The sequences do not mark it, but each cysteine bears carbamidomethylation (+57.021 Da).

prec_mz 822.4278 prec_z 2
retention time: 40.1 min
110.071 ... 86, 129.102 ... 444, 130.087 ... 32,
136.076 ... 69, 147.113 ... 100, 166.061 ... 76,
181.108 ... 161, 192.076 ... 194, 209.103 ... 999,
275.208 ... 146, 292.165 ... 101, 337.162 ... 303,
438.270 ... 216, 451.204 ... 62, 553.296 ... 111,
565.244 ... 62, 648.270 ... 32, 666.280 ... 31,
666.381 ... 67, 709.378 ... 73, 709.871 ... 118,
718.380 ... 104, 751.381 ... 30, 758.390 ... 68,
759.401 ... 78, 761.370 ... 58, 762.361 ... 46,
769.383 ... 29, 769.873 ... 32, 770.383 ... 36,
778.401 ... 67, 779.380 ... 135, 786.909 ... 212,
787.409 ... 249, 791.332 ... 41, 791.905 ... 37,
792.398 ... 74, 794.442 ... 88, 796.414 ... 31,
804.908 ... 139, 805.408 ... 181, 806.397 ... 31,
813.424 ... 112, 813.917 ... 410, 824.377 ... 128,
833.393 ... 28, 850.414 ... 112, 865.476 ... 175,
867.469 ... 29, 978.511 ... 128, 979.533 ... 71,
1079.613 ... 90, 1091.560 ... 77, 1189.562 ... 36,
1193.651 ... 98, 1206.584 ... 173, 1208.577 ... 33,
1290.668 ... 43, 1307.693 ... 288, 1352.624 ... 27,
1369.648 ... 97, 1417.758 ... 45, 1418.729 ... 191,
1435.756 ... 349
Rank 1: AHQNNTLAQLDYKK
Assignment confidence: 0.99
Formula: C71H114N22O23
Monoisotopic mass: 1642.8427 Da
Error: -1.0 ppm
Cleavages seen: 12 of 13
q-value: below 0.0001
Fragment matches:
147.11 → y1
275.21 → y2
438.27 → y3
553.30 → y4
666.38 → y5
794.44 → y6
865.48 → y7
1079.61 → y9
1193.65 → y10
1307.69 → y11
1435.76 → y12
718.38 → y12²⁺
786.91 → y13²⁺
209.10 → b2
337.16 → b3
451.20 → b4
565.24 → b5
779.38 → b7
850.41 → b8
1091.56 → b10
1206.58 → b11
1369.65 → b12
129.10 → y1-H2O
130.09 → y1-NH3
1290.67 → y11-NH3
1418.73 → y12-NH3
709.38 → y12-H2O²⁺
709.87 → y12-NH3²⁺
778.40 → y13-NH3²⁺
761.37 → b7-H2O
833.39 → b8-NH3
1189.56 → b11-NH3
1352.62 → b12-NH3
181.11 → a2
751.38 → a7
813.42 → prec-H2O²⁺
813.92 → prec-NH3²⁺
292.17 → internal-YK
110.07 → imm. H
136.08 → imm. Y
787.41 → y13²⁺+i

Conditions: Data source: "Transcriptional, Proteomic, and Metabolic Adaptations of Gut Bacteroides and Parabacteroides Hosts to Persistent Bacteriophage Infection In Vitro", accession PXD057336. Digested with trypsin. Mass spectrometer: Orbitrap Exploris 480. Fragmentation method: HCD.